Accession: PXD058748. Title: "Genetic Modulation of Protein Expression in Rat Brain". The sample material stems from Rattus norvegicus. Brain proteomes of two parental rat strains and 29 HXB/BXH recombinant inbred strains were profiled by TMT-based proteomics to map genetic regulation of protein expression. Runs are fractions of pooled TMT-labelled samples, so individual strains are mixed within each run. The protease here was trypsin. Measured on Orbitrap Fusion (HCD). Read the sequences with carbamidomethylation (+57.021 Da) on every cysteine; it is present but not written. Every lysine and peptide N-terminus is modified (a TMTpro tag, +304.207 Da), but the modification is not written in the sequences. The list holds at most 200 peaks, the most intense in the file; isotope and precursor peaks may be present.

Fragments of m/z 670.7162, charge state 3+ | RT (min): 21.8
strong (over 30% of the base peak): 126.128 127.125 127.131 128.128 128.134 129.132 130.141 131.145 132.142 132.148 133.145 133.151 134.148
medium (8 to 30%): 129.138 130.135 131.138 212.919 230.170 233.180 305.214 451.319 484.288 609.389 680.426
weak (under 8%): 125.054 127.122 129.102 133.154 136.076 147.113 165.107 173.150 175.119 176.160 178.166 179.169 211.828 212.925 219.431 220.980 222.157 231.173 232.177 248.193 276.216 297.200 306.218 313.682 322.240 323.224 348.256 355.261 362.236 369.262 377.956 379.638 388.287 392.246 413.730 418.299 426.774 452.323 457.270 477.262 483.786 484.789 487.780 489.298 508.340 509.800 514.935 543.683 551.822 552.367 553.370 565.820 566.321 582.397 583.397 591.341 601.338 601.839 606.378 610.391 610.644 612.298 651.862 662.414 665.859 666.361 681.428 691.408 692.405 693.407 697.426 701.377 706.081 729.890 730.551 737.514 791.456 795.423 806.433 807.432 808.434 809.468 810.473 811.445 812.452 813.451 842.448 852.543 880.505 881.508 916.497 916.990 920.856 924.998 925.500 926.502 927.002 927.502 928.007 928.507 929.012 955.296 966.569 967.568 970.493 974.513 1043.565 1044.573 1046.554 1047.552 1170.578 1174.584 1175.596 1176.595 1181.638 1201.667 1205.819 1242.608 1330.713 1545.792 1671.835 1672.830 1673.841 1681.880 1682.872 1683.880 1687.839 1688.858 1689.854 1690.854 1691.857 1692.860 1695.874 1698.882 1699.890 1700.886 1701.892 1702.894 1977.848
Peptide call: KDDYAEAGTK [confident, 99%]
Monoisotopic mass: 2009.1251 Da; Intensity explained: 82%; Bonds covered: 9 of 9; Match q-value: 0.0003; Protein: Leucine-rich repeat transmembrane protein FLRT3 (Flrt3, B1H234); Location: 572-581; Protein's organism: Rattus norvegicus; Measured neutral mass: 2009.127 Da
Peak assignments:
reporter ion	130.14
reporter ion	131.15
reporter ion	133.15
reporter ion	129.13
reporter ion	133.15
reporter ion	127.13
reporter ion	128.13
reporter ion	128.13
reporter ion	127.13
reporter ion	126.13
reporter ion	132.15
reporter ion	132.14
reporter ion	134.15
reporter ion	129.14
reporter ion	130.14
y1	451.32
b3^2	484.29
reporter ion	131.14
intact tag	305.21
y3	609.39
y4	680.43
y2	552.37
b3^2 iso1	484.79
b2^2	426.77
y7	1043.57
b4^2	565.82
b3	967.57
b6^2 iso1	666.36
b5^2	601.34
b6^2	665.86
y6	880.51
y3 iso1	610.39
b7^2	701.38
y5	809.47
b2	852.54
y5-H2O	791.46
b5^2 iso1	601.84
reporter ion	127.12
b5	1201.67
b4^2 iso1	566.32
b6	1330.71
y6 iso1	881.51
y1 iso1	452.32
reporter ion	133.15
y5 iso1	810.47
y2 iso1	553.37
b8^2	729.89
b1	737.51
y4 iso1	681.43
y7 iso1	1044.57
intact tag iso1	306.22
y4-H2O	662.41
b1^2	369.26
Y immonium	136.08